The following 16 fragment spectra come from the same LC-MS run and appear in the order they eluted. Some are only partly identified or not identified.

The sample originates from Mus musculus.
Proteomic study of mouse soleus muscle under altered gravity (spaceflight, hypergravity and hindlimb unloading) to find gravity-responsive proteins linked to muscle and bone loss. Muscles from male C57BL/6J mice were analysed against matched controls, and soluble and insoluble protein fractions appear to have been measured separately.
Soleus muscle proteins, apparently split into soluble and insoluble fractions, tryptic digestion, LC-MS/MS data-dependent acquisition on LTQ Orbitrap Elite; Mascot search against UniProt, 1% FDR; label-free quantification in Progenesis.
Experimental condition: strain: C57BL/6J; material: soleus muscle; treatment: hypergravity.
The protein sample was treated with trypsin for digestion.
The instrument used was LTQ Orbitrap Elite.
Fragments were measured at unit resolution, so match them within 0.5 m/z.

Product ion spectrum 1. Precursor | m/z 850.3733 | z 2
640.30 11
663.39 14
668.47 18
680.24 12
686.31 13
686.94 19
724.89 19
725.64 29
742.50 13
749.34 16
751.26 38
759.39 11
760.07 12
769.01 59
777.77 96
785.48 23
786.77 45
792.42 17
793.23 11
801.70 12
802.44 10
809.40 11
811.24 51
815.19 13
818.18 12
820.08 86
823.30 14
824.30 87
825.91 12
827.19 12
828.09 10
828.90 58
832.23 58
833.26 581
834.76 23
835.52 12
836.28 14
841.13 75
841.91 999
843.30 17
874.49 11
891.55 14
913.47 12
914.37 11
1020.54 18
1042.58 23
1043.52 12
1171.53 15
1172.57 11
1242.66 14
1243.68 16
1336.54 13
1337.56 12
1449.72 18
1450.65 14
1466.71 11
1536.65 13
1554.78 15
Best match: QAEEAEEQSNTNLSK plus a sodium ion in place of a proton (+21.982 Da), site not determined
Confidence in the match: 90%
Explained peaks:
y13 2+: 751.26
y14-H2O 2+ or y14-NH3 2+: 777.77
y14 2+: 786.77

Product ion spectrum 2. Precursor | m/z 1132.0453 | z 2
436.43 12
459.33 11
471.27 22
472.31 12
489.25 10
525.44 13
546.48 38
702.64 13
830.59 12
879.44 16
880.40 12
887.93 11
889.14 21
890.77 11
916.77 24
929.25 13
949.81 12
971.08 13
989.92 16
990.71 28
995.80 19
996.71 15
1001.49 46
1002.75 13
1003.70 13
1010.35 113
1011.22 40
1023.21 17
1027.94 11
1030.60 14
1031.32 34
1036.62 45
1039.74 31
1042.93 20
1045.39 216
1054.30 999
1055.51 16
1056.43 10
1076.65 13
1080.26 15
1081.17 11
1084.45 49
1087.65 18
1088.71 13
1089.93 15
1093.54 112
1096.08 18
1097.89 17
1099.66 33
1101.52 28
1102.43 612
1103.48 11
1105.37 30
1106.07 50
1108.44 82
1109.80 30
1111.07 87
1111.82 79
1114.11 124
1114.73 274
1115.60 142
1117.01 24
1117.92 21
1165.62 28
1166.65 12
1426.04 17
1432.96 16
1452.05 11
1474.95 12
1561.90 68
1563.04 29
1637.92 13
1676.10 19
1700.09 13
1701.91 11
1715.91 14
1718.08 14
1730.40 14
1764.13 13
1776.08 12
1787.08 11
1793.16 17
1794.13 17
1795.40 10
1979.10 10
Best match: GARGEP[+15.9949]GPSGLP[+15.9949]GPP[+15.9949]GERGGP[+15.9949]GSR
Confidence in the match: 25%
Not ruled out: GARGEP[+15.9949]GP[+15.9949]SGLPGPP[+15.9949]GERGGP[+15.9949]GSR (10%)
Explained peaks for the leading candidate:
y6: 546.48
b20 2+: 916.77
y10: 1001.49
b23 2+: 1045.39
b12: 1108.44
b13: 1165.62
b13 M+1: 1166.65
b17: 1561.90
b17 M+1: 1563.04

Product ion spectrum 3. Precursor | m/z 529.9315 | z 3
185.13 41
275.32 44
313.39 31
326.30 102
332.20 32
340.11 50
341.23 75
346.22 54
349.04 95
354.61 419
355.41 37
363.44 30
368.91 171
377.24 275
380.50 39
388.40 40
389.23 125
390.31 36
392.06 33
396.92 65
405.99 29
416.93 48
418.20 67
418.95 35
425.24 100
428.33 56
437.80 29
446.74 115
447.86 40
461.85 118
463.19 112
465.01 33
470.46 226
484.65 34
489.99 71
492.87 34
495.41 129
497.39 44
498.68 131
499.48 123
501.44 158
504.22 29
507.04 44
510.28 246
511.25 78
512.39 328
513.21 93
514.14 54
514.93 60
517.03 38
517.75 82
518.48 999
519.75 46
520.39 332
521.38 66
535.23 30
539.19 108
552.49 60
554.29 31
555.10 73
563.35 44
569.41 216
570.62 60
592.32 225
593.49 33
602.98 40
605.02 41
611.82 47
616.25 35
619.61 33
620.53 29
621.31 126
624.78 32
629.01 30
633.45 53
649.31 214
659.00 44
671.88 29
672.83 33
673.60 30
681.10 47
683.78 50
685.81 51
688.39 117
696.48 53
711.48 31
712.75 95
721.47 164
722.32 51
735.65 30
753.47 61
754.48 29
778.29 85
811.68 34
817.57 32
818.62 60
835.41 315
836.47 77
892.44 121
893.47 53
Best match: [+57.0215]-KVLGNPSNEEMNAK
Confidence in the match: 25%
Not ruled out: K[+57.0215]VLGNPSNEEMNAK (15%); KVLGNPSNE[+57.0215]EMNAK (10%); KVLGNPSNEE[+57.0215]MNAK (10%)
Explained peaks for the leading candidate:
y3: 332.20
b7 2+: 377.24
b8-H2O 2+: 425.24
y8 2+: 461.85
y4: 463.19
b9 2+: 498.68
y9-H2O 2+: 501.44
y9 2+: 510.28
b5: 569.41
y5: 592.32
y5 M+1: 593.49
b13 2+ or y6: 721.47
b7: 753.47
b7 M+1: 754.48
y7: 835.41
y7 M+1: 836.47

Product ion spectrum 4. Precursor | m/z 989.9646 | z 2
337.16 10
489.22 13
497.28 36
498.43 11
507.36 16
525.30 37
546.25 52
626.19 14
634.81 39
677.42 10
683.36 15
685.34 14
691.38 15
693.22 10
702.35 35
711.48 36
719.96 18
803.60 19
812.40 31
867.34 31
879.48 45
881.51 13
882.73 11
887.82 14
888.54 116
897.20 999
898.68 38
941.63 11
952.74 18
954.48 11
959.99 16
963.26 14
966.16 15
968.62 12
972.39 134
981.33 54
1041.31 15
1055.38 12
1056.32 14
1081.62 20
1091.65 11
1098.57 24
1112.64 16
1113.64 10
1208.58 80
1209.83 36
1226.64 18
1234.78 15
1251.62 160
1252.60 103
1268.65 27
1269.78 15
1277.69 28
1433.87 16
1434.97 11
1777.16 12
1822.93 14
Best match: GEP[+15.9949]GPSGLP[+15.9949]GPP[+15.9949]GERGGP[+15.9949]GSR
Confidence in the match: 35%
Explained peaks:
y6: 546.25
y13 2+: 634.81
y7: 702.35
b8: 711.48
y9: 888.54
y19 2+: 897.20
y11: 1098.57
y13-NH3: 1251.62
y13-NH3 M+1: 1252.60
y13: 1268.65
y13 M+1: 1269.78
b14: 1277.69

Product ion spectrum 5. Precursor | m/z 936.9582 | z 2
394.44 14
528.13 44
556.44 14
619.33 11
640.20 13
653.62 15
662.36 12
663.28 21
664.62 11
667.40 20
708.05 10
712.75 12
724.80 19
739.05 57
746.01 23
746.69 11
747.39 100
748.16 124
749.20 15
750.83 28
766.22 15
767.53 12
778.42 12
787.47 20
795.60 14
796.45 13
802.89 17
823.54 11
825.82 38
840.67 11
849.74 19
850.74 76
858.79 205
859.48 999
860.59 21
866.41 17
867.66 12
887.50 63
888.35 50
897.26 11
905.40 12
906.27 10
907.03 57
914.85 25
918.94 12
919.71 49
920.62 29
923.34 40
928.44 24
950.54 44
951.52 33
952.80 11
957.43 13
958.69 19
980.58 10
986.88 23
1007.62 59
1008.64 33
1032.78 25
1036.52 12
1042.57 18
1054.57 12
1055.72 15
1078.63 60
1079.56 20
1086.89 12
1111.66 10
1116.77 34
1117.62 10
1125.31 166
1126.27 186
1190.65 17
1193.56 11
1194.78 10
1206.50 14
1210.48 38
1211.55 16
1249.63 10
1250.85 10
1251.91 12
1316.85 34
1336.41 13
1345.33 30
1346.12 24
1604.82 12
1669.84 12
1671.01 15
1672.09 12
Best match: VGP[+15.9949]P[+15.9949]GPSGNAGP[+15.9949]P[+15.9949]GPP[+15.9949]GPVGK
Confidence in the match: 50%
Not ruled out: VGPP[+15.9949]GP[+15.9949]SGNAGP[+15.9949]P[+15.9949]GPP[+15.9949]GPVGK (15%)
Explained peaks for the leading candidate:
b8-H2O: 663.28
y17 2+: 746.01
y19 2+: 858.79
y20 2+: 887.50
b11: 923.34
y10: 950.54
y10 M+1: 951.52
y11: 1007.62
y11 M+1: 1008.64
y12: 1078.63
y12 M+1: 1079.56

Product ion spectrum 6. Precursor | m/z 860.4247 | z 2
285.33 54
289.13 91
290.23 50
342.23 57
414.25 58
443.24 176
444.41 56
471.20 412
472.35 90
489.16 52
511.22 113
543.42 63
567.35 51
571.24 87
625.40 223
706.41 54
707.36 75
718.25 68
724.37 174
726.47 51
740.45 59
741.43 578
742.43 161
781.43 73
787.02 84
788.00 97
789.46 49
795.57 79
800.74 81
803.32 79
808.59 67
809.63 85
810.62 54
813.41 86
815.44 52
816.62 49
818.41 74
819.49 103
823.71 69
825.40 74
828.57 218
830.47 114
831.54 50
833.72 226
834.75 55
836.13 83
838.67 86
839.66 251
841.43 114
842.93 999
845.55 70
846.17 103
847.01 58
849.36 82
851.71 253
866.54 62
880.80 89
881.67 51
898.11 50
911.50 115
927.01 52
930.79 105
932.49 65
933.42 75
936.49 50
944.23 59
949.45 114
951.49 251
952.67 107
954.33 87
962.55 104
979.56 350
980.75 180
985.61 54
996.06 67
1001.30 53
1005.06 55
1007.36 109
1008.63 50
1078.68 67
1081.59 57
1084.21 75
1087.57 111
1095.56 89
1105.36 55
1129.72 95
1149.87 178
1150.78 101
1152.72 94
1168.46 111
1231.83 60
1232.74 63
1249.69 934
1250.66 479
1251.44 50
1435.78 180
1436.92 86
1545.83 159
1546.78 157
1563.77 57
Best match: GARGEPGPSGLP[+15.9949]GPP[+15.9949]GER
Confidence in the match: 70%
Explained peaks:
b3: 285.33
b4: 342.23
a5: 443.24
b5: 471.20
b5 M+1: 472.35
y5: 571.24
b7: 625.40
y7-NH3: 724.37
y7: 741.43
y7 M+1: 742.43
a9: 781.43
b10-NH3: 849.36
precursor-H2O 2+: 851.71
b10: 866.54
y9: 911.50
b11-NH3: 962.55
b11: 979.56
b11 M+1: 980.75
y11-NH3: 1078.68
y11: 1095.56
y12: 1152.72
y13-NH3: 1232.74
y13: 1249.69
y13 M+1: 1250.66
y15: 1435.78
y15 M+1: 1436.92
b17: 1545.83
b17 M+1: 1546.78

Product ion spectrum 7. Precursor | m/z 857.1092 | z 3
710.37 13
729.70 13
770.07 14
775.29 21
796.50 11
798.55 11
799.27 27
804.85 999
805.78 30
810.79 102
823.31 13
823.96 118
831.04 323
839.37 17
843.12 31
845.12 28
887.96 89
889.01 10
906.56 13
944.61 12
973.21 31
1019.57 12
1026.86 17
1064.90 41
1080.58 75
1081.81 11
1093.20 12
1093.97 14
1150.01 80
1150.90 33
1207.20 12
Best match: no confident match

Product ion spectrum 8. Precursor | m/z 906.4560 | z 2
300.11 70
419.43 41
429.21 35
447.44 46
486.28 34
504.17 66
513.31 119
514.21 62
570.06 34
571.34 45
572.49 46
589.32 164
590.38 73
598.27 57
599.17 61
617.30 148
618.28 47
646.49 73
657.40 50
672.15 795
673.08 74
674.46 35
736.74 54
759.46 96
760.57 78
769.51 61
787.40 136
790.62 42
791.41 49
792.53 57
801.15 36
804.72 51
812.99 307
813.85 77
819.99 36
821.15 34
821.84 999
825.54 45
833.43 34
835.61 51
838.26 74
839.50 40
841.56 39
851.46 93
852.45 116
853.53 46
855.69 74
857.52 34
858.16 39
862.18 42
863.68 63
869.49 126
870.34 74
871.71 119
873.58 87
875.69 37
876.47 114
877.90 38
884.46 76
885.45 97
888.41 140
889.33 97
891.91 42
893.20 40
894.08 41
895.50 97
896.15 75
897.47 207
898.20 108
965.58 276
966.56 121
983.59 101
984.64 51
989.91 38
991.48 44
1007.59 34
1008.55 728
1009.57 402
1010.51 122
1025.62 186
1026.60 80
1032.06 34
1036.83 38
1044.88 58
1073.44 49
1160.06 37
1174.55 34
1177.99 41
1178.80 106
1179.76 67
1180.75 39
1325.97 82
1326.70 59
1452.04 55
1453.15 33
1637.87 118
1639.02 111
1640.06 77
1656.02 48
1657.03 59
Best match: GLP[+15.9949]GEFGLP[+15.9949]GP[+15.9949]AGPRGER
Confidence in the match: 45%
Not ruled out: GLP[+15.9949]GEFGLP[+15.9949]GPAGP[+15.9949]RGER (30%)
Explained peaks for the leading candidate:
y10 2+: 513.31
a6: 589.32
b6: 617.30
b6 M+1: 618.28
a7: 646.49
y13 2+: 672.15
b7: 674.46
a8: 759.46
b8-H2O: 769.51
b8: 787.40
y16 2+: 821.84
y9-NH3: 895.50
precursor-H2O 2+: 897.47
y10-H2O: 1007.59
y10-NH3: 1008.55
y10-NH3 M+1: 1009.57
y10: 1025.62
y10 M+1: 1026.60
b17: 1637.87
b17 M+1: 1639.02

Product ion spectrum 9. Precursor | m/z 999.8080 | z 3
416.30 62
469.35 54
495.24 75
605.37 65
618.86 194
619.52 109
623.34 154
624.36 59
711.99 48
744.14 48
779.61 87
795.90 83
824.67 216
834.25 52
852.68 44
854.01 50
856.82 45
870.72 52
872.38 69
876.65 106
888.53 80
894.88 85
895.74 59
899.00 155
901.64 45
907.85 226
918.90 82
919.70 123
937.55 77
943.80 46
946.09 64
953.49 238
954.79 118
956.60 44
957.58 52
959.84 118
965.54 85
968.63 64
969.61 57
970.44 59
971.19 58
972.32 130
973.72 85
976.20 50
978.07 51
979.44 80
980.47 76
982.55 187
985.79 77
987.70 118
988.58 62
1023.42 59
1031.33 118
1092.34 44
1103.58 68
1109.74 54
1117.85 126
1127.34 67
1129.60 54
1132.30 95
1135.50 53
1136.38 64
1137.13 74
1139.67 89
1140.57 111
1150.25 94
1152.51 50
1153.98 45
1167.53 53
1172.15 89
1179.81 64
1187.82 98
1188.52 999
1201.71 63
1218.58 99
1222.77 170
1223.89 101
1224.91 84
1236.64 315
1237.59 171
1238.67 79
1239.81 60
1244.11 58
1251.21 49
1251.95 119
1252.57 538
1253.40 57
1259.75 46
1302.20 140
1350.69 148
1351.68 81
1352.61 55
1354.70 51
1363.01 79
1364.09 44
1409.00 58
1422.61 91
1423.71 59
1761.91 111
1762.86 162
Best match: none found

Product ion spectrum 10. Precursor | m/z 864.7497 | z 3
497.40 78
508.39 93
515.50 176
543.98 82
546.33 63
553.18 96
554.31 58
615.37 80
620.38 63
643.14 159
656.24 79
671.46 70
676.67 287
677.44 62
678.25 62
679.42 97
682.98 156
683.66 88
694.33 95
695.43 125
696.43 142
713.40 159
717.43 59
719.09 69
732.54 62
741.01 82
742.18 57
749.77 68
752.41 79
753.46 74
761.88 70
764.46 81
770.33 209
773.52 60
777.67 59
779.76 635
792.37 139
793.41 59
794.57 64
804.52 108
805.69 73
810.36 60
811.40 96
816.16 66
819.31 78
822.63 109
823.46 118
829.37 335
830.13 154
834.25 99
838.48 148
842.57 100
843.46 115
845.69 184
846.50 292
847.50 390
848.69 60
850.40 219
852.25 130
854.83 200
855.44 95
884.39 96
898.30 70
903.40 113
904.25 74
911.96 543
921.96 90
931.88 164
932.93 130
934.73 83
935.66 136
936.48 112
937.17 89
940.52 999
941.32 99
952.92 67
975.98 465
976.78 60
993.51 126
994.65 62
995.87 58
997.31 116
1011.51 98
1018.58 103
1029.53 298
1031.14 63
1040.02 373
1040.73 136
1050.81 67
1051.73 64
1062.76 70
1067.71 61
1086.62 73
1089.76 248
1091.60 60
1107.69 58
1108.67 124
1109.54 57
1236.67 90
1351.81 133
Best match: GNDGAVGAAGP[+15.9949]P[+15.9949]GPTGPTGPP[+15.9949]GFP[+15.9949]GAVGAK
Confidence in the match: 20%
Not ruled out: GNDGAVGAAGPP[+15.9949]GP[+15.9949]TGPTGPP[+15.9949]GFP[+15.9949]GAVGAK (10%)
Explained peaks for the leading candidate:
y11 2+: 515.50
y12 2+: 543.98
b7-H2O: 553.18
y7: 615.37
y15 2+: 671.46
b9: 713.40
b10-H2O: 752.41
b10 or y17 2+: 770.33
y9: 819.31
y19 2+ or a11: 855.44
y20 2+: 911.96
y21 2+: 940.52
y22 2+: 975.98
y23 2+ or y11-H2O: 1011.51
y11: 1029.53
y24 2+: 1040.02
y12: 1086.62
y25 2+: 1089.76

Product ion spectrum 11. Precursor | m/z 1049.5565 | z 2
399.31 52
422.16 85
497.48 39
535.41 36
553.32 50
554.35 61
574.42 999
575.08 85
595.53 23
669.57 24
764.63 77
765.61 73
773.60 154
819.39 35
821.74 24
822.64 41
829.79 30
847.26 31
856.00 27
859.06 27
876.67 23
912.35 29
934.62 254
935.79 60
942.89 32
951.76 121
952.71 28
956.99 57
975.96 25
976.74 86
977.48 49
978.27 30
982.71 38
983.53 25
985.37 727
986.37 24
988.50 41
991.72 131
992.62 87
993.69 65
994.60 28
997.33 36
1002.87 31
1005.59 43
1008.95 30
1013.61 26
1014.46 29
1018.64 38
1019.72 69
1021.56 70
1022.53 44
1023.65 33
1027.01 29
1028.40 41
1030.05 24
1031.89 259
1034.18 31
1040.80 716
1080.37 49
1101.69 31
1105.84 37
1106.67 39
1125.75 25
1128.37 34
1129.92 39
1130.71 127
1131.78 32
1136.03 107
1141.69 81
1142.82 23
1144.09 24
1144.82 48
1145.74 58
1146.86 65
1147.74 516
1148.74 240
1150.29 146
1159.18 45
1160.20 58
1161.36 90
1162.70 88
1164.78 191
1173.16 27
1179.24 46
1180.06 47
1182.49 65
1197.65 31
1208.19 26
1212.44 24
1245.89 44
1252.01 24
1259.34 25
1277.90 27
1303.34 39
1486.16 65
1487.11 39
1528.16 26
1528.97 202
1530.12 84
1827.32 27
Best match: EGPVGLP[+15.9949]GIDGRP[+15.9949]GPIGPAGPR
Confidence in the match: 70%
Explained peaks:
y5: 497.48
b6-H2O: 535.41
y6: 554.35
y12 2+: 574.42
y8: 764.63
y16 2+: 773.60
y10: 934.62
y10 M+1: 935.79
b10: 951.76
b10 M+1: 952.71
y21 2+: 985.37
precursor-H2O 2+: 1040.80
y12-NH3: 1130.71
y12-NH3 M+1: 1131.78
y12: 1147.74
y12 M+1: 1148.74
b12: 1164.78
b13: 1277.90
y16-NH3: 1528.97
y16-NH3 M+1: 1530.12

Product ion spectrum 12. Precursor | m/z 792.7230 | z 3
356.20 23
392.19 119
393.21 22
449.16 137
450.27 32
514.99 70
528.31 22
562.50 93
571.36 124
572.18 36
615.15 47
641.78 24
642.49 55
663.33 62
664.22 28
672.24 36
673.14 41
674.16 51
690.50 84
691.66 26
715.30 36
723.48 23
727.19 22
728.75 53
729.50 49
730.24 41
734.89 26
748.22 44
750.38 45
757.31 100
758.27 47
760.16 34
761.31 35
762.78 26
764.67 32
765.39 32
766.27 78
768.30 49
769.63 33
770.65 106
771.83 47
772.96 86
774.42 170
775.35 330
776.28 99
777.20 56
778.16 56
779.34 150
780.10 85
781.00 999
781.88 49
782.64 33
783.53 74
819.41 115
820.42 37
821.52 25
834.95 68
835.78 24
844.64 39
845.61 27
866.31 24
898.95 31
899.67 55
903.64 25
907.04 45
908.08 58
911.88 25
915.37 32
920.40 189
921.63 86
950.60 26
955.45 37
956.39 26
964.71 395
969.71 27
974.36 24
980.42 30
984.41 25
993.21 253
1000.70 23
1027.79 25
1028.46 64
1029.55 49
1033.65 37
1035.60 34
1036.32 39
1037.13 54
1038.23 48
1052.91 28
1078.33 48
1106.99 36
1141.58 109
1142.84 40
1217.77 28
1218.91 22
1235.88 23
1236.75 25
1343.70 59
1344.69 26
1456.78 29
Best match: [+43.0058]-ENKNLQEEISDLTEQLGSTGK
Confidence in the match: 70%
Not ruled out: ENK[+43.0058]NLQEEISDLTEQLGSTGK (5%)
Explained peaks for the leading candidate:
y4: 392.19
y4 M+1: 393.21
y5: 449.16
y6: 562.50
b9 2+: 571.36
y7: 690.50
y7 M+1: 691.66
b13-H2O 2+ or b6: 770.65
b13 2+: 779.34
y8: 819.41
y8 M+1: 820.42
y9: 920.40
b16 2+: 964.71
b17 2+: 993.21
b8: 1028.46
b8 M+1: 1029.55
y10: 1033.65
b9: 1141.58
b11: 1343.70
b11 M+1: 1344.69
b12: 1456.78

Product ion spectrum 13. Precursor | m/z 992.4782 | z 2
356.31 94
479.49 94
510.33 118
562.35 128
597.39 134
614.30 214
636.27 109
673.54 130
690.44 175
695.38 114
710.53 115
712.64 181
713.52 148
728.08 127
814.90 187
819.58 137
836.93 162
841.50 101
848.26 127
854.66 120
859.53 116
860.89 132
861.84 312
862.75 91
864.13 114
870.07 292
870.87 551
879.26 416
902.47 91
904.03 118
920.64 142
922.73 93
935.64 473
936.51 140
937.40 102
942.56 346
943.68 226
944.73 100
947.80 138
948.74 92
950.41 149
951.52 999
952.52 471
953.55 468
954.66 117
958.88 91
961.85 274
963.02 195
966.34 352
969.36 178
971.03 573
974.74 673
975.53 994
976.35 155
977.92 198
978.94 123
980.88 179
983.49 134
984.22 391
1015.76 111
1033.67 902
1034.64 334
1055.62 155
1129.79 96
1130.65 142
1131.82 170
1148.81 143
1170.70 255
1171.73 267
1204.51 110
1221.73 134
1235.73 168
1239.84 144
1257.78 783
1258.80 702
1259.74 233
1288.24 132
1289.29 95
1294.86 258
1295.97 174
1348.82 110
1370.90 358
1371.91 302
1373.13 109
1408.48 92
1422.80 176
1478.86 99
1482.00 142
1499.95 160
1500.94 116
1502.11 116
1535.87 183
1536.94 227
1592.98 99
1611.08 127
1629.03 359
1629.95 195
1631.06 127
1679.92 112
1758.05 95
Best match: NLQEEISDLTEQLGSTGK with a sodium ion in place of a proton (+21.982 Da) (unlocalised)
Confidence in the match: 90%
Explained peaks:
b3: 356.31
y6: 562.35
b5: 636.27
y7-NH3: 673.54
y7: 690.44
y8 or b7-NH3: 819.58
y16 2+: 879.26
y9: 920.64
y17 2+: 935.64
b8: 951.52
b8 M+1: 952.52
precursor-H2O 2+: 983.49
y10: 1033.67
y10 M+1: 1034.64
y11: 1148.81
y12: 1235.73
b11: 1294.86
b11 M+1: 1295.97
y13: 1348.82
b12: 1422.80
y14: 1499.95
y14 M+1: 1500.94
b13: 1535.87
b14: 1592.98
y15: 1629.03
y15 M+1: 1629.95
b15: 1679.92

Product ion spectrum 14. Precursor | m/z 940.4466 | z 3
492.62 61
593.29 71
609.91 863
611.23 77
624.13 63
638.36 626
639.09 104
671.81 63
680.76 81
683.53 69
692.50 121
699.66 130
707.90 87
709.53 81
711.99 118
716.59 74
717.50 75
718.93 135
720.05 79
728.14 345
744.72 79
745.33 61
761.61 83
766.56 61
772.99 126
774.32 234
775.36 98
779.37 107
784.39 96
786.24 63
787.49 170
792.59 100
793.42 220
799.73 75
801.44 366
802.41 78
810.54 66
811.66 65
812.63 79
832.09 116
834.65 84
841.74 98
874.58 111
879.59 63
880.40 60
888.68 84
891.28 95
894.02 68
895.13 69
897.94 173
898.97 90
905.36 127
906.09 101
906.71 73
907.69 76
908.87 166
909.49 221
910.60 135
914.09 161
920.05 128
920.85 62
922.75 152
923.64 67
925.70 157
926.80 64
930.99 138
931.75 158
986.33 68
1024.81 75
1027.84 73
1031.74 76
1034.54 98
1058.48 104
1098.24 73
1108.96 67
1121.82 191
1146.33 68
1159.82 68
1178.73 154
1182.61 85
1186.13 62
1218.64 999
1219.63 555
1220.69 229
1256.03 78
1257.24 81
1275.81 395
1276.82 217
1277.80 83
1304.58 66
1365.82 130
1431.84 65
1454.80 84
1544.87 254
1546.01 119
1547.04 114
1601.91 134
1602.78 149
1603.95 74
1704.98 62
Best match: FSK[+57.0215]EEIDQMFAAFPPDVTGNLDYK
Confidence in the match: 20%
Not ruled out: [+57.0215]-FSKEEIDQMFAAFPPDVTGNLDYK (15%); FSKEEID[+57.0215]QMFAAFPPDVTGNLDYK (15%); FSKEE[+57.0215]IDQMFAAFPPDVTGNLDYK (10%)
Explained peaks for the leading candidate:
y11 2+: 609.91
y12 2+: 683.53
b11 2+ or y6-NH3: 692.50
y6: 709.53
y13 2+ or b12-H2O 2+: 718.93
b12 2+: 728.14
b6-NH3: 774.32
b6-NH3 M+1: 775.36
b13 2+: 801.44
y7: 810.54
y8: 909.49
y8 M+1: 910.60
b8: 1034.54
y10: 1121.82
y11: 1218.64
y11 M+1: 1219.63
y12: 1365.82
b12: 1454.80
b13: 1601.91
b13 M+1: 1602.78

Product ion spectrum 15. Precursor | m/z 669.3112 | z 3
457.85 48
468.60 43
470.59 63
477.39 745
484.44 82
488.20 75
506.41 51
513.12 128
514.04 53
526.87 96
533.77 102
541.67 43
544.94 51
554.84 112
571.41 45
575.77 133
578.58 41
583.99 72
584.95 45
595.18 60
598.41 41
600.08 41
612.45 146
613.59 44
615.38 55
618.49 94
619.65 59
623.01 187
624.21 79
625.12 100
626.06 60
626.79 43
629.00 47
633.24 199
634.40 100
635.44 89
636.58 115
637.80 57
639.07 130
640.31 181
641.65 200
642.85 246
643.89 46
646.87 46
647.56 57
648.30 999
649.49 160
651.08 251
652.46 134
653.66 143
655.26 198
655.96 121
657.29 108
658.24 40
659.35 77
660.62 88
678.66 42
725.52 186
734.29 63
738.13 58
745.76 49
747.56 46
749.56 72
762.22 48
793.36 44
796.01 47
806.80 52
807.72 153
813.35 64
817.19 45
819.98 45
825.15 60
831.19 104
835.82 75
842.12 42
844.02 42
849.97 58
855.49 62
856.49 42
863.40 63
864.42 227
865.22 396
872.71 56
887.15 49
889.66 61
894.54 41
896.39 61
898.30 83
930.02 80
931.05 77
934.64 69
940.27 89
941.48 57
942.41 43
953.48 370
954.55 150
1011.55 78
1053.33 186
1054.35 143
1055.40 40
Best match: M[+15.9949]MDFETFLPMLQHISK, carrying a sodium ion in place of a proton (+21.982 Da) at an undetermined site
Confidence in the match: 65%
Not ruled out: MM[+15.9949]DFETFLPMLQHISK plus a sodium ion in place of a proton (+21.982 Da), site not determined (25%)
Explained peaks for the leading candidate:
y8 2+: 477.39
y4: 484.44
y9 2+: 533.77
b9 2+: 575.77
y5: 612.45
y5 M+1: 613.59
b10 2+: 641.65
y6: 725.52
b6: 793.36
y14 2+: 864.42
y15 2+: 930.02
b7: 940.27
y8: 953.48
y8 M+1: 954.55
b8: 1053.33
b8 M+1: 1054.35

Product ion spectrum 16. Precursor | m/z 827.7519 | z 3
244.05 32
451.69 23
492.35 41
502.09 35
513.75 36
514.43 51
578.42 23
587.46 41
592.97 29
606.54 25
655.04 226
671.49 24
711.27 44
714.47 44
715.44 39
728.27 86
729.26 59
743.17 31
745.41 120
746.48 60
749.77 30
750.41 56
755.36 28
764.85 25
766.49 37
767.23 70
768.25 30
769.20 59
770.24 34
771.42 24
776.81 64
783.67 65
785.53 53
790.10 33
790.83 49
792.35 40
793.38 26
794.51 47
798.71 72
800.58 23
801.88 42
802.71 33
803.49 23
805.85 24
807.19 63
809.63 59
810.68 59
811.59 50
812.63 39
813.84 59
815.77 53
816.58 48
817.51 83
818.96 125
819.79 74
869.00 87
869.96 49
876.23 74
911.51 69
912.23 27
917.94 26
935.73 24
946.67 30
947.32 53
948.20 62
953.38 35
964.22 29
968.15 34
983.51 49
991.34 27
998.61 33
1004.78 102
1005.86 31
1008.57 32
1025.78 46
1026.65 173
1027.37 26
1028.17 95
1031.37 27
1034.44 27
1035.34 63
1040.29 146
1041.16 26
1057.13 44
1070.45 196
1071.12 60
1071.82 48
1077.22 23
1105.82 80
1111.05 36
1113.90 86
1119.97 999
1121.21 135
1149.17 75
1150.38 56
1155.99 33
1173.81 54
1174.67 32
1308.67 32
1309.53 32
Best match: unidentified